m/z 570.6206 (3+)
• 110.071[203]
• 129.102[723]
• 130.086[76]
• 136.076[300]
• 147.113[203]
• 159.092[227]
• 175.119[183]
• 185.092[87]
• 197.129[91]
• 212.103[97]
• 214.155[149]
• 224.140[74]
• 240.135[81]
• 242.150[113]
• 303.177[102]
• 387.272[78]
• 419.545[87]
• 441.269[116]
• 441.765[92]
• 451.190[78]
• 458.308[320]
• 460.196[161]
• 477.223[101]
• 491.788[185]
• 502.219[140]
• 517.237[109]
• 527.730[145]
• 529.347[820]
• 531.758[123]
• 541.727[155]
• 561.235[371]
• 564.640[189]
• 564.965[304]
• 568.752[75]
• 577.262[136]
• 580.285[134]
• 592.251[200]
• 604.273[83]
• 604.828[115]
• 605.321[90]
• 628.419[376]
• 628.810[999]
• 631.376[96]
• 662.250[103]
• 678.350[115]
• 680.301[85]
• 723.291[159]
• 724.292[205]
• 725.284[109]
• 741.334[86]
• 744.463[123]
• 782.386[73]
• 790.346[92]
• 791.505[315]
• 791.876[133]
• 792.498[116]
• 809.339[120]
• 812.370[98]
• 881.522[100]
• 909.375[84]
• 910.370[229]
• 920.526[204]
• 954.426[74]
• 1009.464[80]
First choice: KEEDC[Carbamidomethyl]KEYVAAVLR (90%)
Mods: carbamidomethylation on C5
Calculated mass: 1708.8454 Da
Source protein: Vacuolar protein sorting-associated protein 11 homolog (Vps11, Q91W86)
Protein positions: 730-743
Neutral mass: 1708.840 Da
Fragment annotation:
136.08,Imm-Y
175.12,y1
185.09,b3-H2O^2+
240.14,b2-H2O
242.15,internal VAA
387.27,y3
451.19,b7-H2O^2+
458.31,y4
460.20,b7^2+
502.22,b4
529.35,y5
541.73,b8^2+
604.83,y10^2+
628.42,y6
662.25,b5
782.39,y13-H2O^2+
790.35,b6
920.53,y8

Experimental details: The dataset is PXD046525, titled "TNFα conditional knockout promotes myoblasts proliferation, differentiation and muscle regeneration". The sample was obtained from Mus musculus. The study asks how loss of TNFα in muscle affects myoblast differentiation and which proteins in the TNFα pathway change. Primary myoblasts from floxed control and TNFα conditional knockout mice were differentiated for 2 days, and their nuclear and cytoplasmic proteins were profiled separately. Sample details: material: primary myoblasts; genotype: floxed control (Tnf flox); time: 2 days differentiation; extract: nuclear protein fraction. Enzyme: trypsin. How were the spectra acquired? On Orbitrap Exploris 480, using HCD.